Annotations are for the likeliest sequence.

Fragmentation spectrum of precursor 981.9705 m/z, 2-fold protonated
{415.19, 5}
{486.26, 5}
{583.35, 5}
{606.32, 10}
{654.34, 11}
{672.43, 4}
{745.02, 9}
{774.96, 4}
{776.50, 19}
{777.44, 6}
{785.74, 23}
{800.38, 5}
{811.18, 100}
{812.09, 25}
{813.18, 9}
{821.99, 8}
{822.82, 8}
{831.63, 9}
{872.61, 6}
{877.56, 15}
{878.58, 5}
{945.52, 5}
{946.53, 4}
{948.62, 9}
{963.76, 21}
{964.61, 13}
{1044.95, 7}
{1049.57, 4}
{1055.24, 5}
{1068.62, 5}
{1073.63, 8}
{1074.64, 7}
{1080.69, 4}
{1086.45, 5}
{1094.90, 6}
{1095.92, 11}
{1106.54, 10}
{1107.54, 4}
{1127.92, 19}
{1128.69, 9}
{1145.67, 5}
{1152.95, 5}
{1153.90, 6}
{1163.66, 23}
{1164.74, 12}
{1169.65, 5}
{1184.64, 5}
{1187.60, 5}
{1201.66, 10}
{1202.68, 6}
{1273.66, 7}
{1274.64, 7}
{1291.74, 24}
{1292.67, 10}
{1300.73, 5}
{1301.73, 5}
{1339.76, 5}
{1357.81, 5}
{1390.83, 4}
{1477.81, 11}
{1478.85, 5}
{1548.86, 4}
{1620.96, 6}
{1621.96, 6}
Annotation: 415.19: b3, 486.26: b4, 606.32: y5, 654.34: b6-H2O, 672.43: b6, 774.96: y16^2, 776.50: y7, 777.44: y7 isotope, 800.38: b7, 831.63: y17^2, 877.56: y8, 878.58: y8 isotope, 948.62: y9, 1049.57: y10, 1068.62: b11-H2O, 1106.54: y11, 1107.54: y11 isotope, 1145.67: y12-H2O, 1163.66: y12, 1164.74: y12 isotope, 1169.65: b12-H2O, 1187.60: b12, 1273.66: y13-H2O, 1274.64: y13-NH3, 1291.74: y13, 1292.67: y13 isotope, 1339.76: b14-H2O, 1357.81: b14, 1390.83: y14, 1477.81: y15, 1478.85: y15 isotope, 1548.86: y16
Shortlist:
  DWLASVQGGTATGLTNTDR 0.99
Modified residues: none | Cleavages seen: 12 of 18 | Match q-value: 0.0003 | Measured neutral mass: 1961.926 Da

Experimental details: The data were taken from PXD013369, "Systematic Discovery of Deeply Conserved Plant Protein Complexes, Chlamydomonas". The sample was obtained from Chlamydomonas reinhardtii. Experimental condition: run type: fraction series; strain: UTEX 2337 (cell wall-less); material: whole cells; extract: nuclear extract (CelLytic PN kit); method: size exclusion fractionation (BioSep-SEC-s4000), Orbitrap Fusion; fraction: 34. Peptides were produced with trypsin as the protease. Fragments were measured at unit resolution, so match them within 0.5 m/z.